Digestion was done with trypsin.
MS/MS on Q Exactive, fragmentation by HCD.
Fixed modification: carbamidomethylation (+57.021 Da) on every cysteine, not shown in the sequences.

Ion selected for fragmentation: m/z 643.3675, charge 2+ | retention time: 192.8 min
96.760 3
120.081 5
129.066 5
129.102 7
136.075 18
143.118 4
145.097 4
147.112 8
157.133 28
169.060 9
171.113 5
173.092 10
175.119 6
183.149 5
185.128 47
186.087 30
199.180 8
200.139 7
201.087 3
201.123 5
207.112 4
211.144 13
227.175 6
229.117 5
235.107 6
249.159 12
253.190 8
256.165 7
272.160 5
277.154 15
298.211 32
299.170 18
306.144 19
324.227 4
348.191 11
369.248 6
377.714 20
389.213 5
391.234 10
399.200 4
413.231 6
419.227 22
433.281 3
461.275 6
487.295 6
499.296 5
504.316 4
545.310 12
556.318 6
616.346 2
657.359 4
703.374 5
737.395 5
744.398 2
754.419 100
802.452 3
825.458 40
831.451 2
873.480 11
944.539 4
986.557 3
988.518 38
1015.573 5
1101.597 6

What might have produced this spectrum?
- ALIYAPTGPLNR - firm

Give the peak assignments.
{"136.08": "imm. Y", "157.13": "a2", "175.12": "y1", "183.15": "internal-PL-28", "185.13": "b2", "199.18": "internal-LI-28", "207.11": "internal-YA-28", "211.14": "internal-PL", "227.18": "internal-LI", "235.11": "internal-YA", "249.16": "internal-IY-28", "277.15": "internal-IY", "298.21": "b3", "348.19": "internal-IYA", "377.71": "y7(2+)", "413.23": "y8(2+)", "433.28": "a4", "461.28": "b4", "499.30": "y4", "556.32": "y5", "737.40": "y7-17", "754.42": "y7", "825.46": "y8", "988.52": "y9", "1101.60": "y10"}

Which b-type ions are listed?
b2, b3 and b4.

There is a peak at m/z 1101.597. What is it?
At m/z 1101.597: y10, corresponding to the last 10 residues (IYAPTGPLNR), charge 1+.

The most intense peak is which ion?
What appears at m/z 754.419 is y7, namely the last 7 residues (PTGPLNR), charge 1+.